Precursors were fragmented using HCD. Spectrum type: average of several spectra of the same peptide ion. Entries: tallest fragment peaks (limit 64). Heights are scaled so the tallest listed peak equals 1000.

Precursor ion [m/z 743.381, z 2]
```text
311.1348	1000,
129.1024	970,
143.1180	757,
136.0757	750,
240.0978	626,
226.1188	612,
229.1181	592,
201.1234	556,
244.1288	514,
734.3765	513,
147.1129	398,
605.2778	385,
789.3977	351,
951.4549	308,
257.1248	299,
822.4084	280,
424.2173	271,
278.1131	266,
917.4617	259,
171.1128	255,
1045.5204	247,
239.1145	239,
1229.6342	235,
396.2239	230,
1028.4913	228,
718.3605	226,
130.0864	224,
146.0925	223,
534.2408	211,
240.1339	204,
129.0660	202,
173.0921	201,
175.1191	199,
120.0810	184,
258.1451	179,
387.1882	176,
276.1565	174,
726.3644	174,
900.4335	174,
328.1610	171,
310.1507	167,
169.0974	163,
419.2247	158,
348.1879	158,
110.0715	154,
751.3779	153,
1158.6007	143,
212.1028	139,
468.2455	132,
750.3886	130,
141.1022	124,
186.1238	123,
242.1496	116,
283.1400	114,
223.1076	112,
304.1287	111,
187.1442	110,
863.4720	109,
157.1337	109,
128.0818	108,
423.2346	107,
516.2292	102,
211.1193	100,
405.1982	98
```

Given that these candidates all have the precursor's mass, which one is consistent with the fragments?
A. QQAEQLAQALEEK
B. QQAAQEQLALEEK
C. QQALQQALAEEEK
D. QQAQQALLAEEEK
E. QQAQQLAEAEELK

C
Matched b and y fragment ions: 7 for A, 7 for B, 13 for C, 10 for D and 7 for E.

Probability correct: 99%
Explained peaks:
ion	m/z
y1	147.11
y2	276.16
y3	405.20
y4	534.24
y5	605.28
y6	718.36
y7	789.40
y8	917.46
y9	1045.52
y10	1158.60
y11	1229.63
b2	257.12
b3	328.16
y1-H2O	129.10
y1-NH3	130.09
y2-H2O	258.15
y3-H2O	387.19
y4-H2O	516.23
y8-NH3	900.43
y9-NH3	1028.49
b2-H2O	239.11
b2-NH3	240.10
b3-H2O	310.15
b3-NH3	311.13
b4-H2O	423.23
b4-NH3	424.22
b7-H2O	750.39
b7-NH3	751.38
b8-H2O	863.47
prec-H2O++	734.38
internal-LQ	242.15